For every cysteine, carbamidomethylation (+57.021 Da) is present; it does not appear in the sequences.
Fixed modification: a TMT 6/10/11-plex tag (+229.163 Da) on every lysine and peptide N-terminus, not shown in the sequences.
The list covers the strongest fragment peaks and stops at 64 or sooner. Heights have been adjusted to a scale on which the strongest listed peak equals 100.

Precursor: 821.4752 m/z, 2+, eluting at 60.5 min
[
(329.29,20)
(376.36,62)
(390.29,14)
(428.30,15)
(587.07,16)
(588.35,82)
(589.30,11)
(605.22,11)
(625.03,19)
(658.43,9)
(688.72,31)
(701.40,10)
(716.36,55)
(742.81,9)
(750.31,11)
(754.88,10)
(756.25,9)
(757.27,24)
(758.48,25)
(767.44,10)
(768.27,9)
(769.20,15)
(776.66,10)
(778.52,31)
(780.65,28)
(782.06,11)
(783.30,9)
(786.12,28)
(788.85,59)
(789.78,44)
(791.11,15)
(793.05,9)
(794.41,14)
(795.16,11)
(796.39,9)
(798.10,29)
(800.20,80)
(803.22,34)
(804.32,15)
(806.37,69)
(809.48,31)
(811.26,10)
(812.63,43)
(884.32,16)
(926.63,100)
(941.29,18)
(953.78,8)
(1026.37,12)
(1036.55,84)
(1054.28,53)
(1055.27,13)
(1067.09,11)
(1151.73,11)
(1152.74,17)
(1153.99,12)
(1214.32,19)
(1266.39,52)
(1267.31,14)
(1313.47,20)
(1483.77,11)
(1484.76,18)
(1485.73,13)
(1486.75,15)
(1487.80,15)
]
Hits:
* VVCQPAGLPDK: 0.99
Molecular formula: C67[13C]8H126N16[15N]2O20S
Cleavages seen: 7 of 10
Protein: Ubiquitin carboxyl-terminal hydrolase 34 (USP34, Q70CQ2)
Protein positions: 1213-1223
Marked peaks: y1 (376.36), y4 (701.40), y5 (758.48), y7 (926.63), y10 (1313.47), b1 (329.29), b2 (428.30), b4 (716.36), b6 (884.32), b7 (941.29), b9 (1151.73), b8-H2O (1036.55), y3 or b3 (588.35), y8 or b8 (1054.28), precursor-H2O++ (812.63)

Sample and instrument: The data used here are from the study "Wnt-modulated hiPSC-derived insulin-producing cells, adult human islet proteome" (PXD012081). Sampled organism(s): Homo sapiens. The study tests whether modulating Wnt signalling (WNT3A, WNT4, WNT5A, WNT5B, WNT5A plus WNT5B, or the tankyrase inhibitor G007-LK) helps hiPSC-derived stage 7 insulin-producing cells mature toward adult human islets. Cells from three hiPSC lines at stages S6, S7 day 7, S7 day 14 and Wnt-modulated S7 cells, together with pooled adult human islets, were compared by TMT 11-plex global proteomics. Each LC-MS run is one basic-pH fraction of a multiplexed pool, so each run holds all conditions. Sample details: run type: fraction series; material: hiPSC-derived pancreatic endocrine cells and adult pancreatic islets (mixed in TMT pool); extract: basic pH reversed-phase peptide fraction. Digestion protease: trypsin. Peptides were fragmented with CID and the spectra were recorded on Orbitrap Fusion. Fragments were measured at unit resolution, so match them within 0.5 m/z.